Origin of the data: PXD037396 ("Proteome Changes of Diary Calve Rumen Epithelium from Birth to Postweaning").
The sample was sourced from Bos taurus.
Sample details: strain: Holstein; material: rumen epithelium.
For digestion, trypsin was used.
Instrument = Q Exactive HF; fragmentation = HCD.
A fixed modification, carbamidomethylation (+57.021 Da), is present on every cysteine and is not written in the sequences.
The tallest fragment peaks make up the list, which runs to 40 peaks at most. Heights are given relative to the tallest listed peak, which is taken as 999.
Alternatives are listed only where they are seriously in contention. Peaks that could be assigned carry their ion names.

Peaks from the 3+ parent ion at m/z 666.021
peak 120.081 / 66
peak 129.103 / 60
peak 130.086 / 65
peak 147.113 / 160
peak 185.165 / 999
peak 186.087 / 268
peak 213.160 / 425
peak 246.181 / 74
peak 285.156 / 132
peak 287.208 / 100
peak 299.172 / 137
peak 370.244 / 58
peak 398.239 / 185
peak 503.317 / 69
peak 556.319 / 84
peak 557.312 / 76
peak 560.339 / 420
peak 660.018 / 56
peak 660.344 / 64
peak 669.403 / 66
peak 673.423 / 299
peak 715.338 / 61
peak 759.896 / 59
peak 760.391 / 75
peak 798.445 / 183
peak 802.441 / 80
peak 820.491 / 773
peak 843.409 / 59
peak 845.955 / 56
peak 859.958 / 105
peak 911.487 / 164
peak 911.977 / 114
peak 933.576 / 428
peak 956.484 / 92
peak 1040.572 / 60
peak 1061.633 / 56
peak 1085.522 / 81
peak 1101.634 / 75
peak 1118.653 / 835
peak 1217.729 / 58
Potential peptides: unknown